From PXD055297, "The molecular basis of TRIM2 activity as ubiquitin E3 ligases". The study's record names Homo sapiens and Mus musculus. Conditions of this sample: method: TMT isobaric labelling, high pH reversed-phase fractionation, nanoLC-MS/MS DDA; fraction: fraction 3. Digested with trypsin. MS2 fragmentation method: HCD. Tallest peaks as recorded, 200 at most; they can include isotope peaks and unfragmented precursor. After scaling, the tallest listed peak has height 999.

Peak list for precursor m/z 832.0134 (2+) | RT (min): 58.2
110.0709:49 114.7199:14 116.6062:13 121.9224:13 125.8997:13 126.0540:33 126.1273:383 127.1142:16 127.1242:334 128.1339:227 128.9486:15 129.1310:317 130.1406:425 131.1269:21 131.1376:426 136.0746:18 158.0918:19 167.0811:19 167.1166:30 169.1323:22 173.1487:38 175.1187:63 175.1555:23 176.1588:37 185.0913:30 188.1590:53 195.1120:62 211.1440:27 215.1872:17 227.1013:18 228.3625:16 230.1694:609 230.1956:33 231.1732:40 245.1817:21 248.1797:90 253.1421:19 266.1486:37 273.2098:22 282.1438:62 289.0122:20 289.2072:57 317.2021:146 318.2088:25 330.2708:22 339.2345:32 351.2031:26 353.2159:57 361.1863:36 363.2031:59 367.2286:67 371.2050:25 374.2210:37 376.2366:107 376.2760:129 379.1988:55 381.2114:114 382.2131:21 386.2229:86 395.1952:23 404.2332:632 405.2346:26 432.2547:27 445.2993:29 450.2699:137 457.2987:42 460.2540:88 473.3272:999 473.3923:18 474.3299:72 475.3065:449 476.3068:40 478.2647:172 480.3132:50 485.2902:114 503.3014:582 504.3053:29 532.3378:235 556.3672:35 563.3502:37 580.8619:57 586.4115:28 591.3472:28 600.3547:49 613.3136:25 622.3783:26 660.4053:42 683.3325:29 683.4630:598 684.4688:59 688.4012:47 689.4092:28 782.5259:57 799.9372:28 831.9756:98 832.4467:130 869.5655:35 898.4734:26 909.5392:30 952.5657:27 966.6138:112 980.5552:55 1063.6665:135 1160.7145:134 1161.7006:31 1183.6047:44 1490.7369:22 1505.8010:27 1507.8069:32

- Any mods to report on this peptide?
  Yes, a TMT 6/10/11-plex tag on the N-terminus and a TMT 6/10/11-plex tag on K12.

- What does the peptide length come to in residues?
  Length: 12 residues.

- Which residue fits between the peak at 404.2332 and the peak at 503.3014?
  Measured gap 99.0682 versus residue mass 99.0684: a match to valine (V).

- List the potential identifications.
  1) [TMT6plex]-SSVPPPSVPLPK[TMT6plex] (secure, 99%)

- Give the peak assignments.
  126.1273 reporter | 127.1242 reporter | 128.1339 reporter | 129.1310 reporter | 130.1406 reporter | 131.1376 reporter | 167.0811 internal PS-18 | 167.1166 internal PP-28 | 185.0913 internal PS | 195.1120 internal PP | 211.1440 internal PL | 230.1694 cleaved tag | 231.1732 cleaved tag isotope | 282.1438 internal PPS | 289.2072 a1 | 317.2021 b1 | 318.2088 b1 isotope | 376.2366 a2 | 376.2760 y1 | 379.1988 internal PPPS | 381.2114 internal SVPP | 382.2131 internal SVPP isotope | 386.2229 b2-18 | 404.2332 b2 | 405.2346 b2 isotope | 473.3272 y2 | 474.3299 y2 isotope | 475.3065 a3 | 476.3068 a3 isotope | 478.2647 internal PPPSV | 485.2902 b3-18 | 503.3014 b3 | 504.3053 b3 isotope | 532.3378 y8^2+ | 580.8619 y9^2+ | 586.4115 y3 | 591.3472 internal PPSVPL | 600.3547 b4 | 683.4630 y4 | 684.4688 y4 isotope | 782.5259 y5 | 869.5655 y6 | 952.5657 a8 | 966.6138 y7 | 980.5552 b8 | 1063.6665 y8 | 1160.7145 y9

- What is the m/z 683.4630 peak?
  The peak at m/z 683.4630 is the ion y4, which here means the last 4 residues (PLPK), charge 1+.

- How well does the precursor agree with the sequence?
  theoretical_mz=832.0134; error=0.0 ppm.

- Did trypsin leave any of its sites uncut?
  Zero.

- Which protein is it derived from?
  Nucleolar and coiled-body phosphoprotein 1 (Nolc1, E9Q5C9, Mus musculus), residues 299 to 310.